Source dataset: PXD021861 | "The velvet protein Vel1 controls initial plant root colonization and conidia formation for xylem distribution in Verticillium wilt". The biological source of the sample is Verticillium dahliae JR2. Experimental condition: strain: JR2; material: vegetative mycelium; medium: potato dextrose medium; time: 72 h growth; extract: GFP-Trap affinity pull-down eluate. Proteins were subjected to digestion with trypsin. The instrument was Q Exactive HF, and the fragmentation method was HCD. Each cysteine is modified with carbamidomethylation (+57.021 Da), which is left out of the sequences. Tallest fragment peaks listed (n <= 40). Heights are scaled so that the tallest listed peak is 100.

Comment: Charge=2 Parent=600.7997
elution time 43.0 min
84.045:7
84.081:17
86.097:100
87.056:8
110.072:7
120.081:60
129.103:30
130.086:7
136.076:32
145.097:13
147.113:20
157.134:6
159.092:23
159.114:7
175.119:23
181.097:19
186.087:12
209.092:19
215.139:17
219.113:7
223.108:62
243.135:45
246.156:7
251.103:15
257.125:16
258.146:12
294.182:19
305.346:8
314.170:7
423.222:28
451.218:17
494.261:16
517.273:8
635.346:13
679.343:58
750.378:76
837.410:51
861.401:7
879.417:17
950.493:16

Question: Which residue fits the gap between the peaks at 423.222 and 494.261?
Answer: Taking the difference yields 71.039, in agreement with alanine (A), residue mass 71.037.

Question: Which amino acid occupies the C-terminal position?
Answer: Lysine (K)

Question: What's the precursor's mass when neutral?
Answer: Multiplying (m/z − 1.00728) by 2 gives a neutral mass of 1199.585 Da.

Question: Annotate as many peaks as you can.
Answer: 147.113 is y1+ +K, 423.222 is y3+ +FE, 494.261 is y4+ +A, 679.343 is y6+ +GQ, 750.378 is y7+ +A, 879.417 is y8+ +E, 209.092 is b2+ +(pyro)-QP, 451.218 is b4+ +LE, 129.103 is y1-H2O+, 130.086 is y1-NH3+, 258.146 is y2-H2O+, 84.045 is a1+, 181.097 is a2+, 294.182 is a3+, 186.087 is GQ internal, 215.139 is LE-CO internal, 219.113 is AF internal, 243.135 is LE internal, 257.125 is AGQ internal, 314.170 is LEA internal, 84.081 is imm(K-NH3), 86.097 is imm(L/I), 120.081 is imm(F)

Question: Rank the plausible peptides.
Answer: (pyro)-QPLEAGQAFEK
Est. probability: 0.99
Other possibilities: nothing close